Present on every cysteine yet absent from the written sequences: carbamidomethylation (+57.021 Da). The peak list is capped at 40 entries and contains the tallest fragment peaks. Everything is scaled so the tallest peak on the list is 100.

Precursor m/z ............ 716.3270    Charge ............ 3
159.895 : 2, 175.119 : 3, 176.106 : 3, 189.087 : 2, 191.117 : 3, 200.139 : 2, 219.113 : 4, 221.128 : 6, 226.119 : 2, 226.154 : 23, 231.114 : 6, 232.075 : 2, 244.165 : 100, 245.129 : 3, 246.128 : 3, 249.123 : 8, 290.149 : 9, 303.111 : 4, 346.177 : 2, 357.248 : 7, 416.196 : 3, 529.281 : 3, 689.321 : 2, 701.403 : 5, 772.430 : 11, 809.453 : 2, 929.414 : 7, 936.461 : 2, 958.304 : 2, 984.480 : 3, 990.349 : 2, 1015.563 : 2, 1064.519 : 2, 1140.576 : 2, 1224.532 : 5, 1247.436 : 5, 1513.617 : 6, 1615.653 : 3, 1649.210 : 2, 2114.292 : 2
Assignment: AAFTECCQAADKAACLLPK with a sodium ion in place of a proton (+21.982 Da); the site is not settled
Est. probability: 0.40
Could also be: anything else (0.60)
Observed mass: 2145.959 Da
Matched peaks:
191.117: internal AF-28
200.139: internal KA
219.113: internal AF
221.128: internal FT-28
226.154: y2-18
231.114: internal FT-18
232.075: internal AC
244.165: y2
249.123: internal FT
290.149: b3
303.111: internal AAC
357.248: y3
416.196: internal AACL
701.403: y6
772.430: y7
929.414: y16^2+
990.349: b8
1015.563: y9
1247.436: b11

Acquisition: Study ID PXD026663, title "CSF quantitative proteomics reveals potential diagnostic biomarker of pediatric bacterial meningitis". Organism(s): Homo sapiens. Experimental condition: material: cerebrospinal fluid. Digestion protease: trypsin. Instrument of acquisition: Q Exactive. Multiply charged fragments may be listed at their singly charged m/z, since the data were charge-deconvoluted.